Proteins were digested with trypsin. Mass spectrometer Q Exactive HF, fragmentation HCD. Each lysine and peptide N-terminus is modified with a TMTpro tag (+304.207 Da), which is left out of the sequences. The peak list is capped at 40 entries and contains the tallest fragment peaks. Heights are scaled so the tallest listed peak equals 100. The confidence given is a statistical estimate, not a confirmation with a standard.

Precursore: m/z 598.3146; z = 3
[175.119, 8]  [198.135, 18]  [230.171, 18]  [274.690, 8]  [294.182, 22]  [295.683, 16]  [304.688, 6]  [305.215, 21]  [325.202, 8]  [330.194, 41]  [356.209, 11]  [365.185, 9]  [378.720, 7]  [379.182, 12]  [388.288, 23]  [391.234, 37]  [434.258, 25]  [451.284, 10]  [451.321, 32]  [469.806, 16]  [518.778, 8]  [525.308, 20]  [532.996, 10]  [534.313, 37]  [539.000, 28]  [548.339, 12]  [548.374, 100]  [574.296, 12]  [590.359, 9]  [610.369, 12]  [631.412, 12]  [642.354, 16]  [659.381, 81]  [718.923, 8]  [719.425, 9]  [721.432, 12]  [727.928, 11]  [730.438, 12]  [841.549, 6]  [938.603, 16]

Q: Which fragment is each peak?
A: 451.321 (y1 +K); 548.374 (y2 +P); 274.690 (y2^2); 434.258 (b1 +E); 590.359 (b2 +R); 295.683 (b2^2); 379.182 (b3^2 +S(ph)); 631.412 (y3-98); 841.549 (y5-98); 938.603 (y6-98); 469.806 (y6-98^2); 659.381 (b3-98); 330.194 (b3-98^2); 378.720 (b4-98^2); 574.296 (b7-98^2); 305.215 (intact tag)

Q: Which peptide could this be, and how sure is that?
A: ERS(ph)PPLT(ph)PK
Assignment confidence: 0.99